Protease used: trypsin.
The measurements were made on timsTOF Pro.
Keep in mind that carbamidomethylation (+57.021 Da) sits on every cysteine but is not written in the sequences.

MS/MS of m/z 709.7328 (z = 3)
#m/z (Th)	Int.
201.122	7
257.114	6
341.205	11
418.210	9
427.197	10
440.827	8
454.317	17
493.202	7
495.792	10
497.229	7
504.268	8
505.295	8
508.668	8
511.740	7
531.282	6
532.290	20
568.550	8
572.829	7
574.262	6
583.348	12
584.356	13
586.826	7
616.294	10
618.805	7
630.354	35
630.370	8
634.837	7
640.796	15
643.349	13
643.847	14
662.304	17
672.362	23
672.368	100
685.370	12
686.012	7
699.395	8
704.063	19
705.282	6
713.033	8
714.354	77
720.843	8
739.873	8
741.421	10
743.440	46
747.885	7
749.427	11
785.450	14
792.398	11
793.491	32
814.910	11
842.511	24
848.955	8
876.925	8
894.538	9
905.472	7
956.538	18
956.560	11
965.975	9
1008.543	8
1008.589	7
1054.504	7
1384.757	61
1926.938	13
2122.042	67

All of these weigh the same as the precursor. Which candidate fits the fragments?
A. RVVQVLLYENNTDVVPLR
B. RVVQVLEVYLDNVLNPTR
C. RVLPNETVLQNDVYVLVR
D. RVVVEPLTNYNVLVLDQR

Select D (RVVVEPLTNYNVLVLDQR).

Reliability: very high, 99%
What each peak is: y3 (418.210), b4 (454.317), internal TNYN (493.202), b9-H2O^2 (495.792), y4 (531.282), b5 (583.348), y5 (630.354), b11-NH3^2 (634.837), b11^2 (643.349), b11^2 M+1 (643.847), precursor-NH3^3 (704.063), y6 (743.440), b13^2 (749.427), b7 (793.491), y7 (842.511), b8 (894.538), y8 (956.560), b9 (1008.589), b12 (1384.757)